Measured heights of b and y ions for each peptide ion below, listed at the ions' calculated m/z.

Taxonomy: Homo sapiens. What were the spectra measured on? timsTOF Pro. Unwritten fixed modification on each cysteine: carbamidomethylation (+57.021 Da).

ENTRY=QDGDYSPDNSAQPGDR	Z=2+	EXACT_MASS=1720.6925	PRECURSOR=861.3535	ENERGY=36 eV
M/Z,INTENSITY,Annotation
244.09,0.224,b2
301.11,0.649,b3
347.17,0.328,y3
416.14,0.517,b4
444.22,1.000,y4
572.28,0.379,y5
579.20,0.454,b5
643.32,0.598,y6
666.24,0.891,b6
730.35,0.305,y7
763.29,0.063,b7
844.39,0.443,y8
878.32,0.057,b8
959.42,0.287,y9
1056.47,0.494,y10
1143.50,0.494,y11
1150.43,0.057,b11
1278.49,0.224,b12
1306.57,0.299,y12
1375.54,0.281,b13
1478.61,0.161,y14

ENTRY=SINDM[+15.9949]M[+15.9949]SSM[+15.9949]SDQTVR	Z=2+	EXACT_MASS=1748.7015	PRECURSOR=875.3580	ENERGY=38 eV
M/Z,INTENSITY,Annotation
274.19,0.385,y2
315.17,0.437,b3
375.24,0.815,y3
430.19,0.526,b4
503.29,0.319,y4
577.23,0.437,b5
618.32,0.348,y5
705.35,0.489,y6
724.26,0.719,b6
811.30,0.311,b7
852.39,0.415,y7
898.33,0.207,b8
939.42,0.370,y8
1026.45,1.000,y9
1045.36,0.481,b9
1173.49,0.452,y10
1247.42,0.178,b11
1320.52,0.170,y11
1375.48,0.259,b12
1435.55,0.081,y12
1549.59,0.185,y13

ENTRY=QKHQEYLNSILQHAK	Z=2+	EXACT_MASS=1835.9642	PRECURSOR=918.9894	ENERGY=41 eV
M/Z,INTENSITY,Annotation
355.21,0.159,y3
483.27,0.635,y4
522.28,0.825,b4
651.32,0.381,b5
796.47,0.984,y7
910.51,0.175,y8
927.47,0.698,b7
1354.71,0.381,b11
1443.76,1.000,y12